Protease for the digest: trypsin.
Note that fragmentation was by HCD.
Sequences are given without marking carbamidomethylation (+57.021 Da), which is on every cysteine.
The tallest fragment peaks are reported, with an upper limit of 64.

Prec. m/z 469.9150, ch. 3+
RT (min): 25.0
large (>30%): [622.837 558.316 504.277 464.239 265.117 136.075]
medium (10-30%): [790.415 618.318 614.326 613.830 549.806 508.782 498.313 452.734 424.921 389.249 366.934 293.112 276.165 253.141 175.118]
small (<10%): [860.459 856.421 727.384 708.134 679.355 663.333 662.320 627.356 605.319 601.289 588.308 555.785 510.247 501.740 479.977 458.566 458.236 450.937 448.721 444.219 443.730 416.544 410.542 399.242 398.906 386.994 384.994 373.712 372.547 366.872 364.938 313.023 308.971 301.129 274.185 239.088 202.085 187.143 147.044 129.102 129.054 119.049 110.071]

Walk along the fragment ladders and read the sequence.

Converting the precursor at m/z 469.9150 (3+) to neutral mass gives 1406.723 Da.

Stepping through the y ions from the C-terminus, beginning from water plus a proton (19.018):
y1 175.118: +156.100 = R
y2 276.165: +101.047 = T
y3 389.249: +113.084 = L/I
y4 504.277: +115.028 = D
y5 618.318: +114.041 = N
y7 860.459: +242.141 = a gap (could be E + L/I, or K + N, in either order)
Spacing between the final y ion and MH+: 547.27 = an open gap

b ladder, read from the N-terminal end, beginning with a proton (1.007):
b2 293.112: +292.105 = a gap (could be E + Y, in either order)
b 662.320: +369.208 = an open gap
b 790.415: +128.095 = K

Across the two ladders, b 293.112 to the complement of y 860.459: 255.17 = a gap (could be R + V, in either order)
Across the two ladders, b 662.320 to the complement of y 860.459: 114.04 = N

The steps fix [gap 292.105][gap 255.17]NKNDLTR, where a mass stands for residues that they leave open. Read L as L or I.

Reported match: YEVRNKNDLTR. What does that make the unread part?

YE accounts for the 292.105 gap (calc. 292.106).
VR accounts for the 255.17 gap (calc. 255.170).
Total: 1406.727 Da calculated, 1406.723 Da from the precursor.

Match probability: 0.99
Assignments:
175.12: y1
276.17: y2
389.25: y3
504.28: y4
618.32: y5
373.71: y6^2
860.46: y7
508.78: y8^2
558.32: y9^2
372.55: y9^3
622.84: y10^2
293.11: b2
662.32: b5
790.42: b6
452.73: b7^2
510.25: b8^2
601.29: y5-NH3
549.81: y9-NH3^2
613.83: y10-H2O^2
614.33: y10-NH3^2
443.73: b7-H2O^2
444.22: b7-NH3^2
501.74: b8-NH3^2
265.12: a2
464.24: precursor-NH3^3
399.24: int. RNK
498.31: int. VRNK
136.08: Y immonium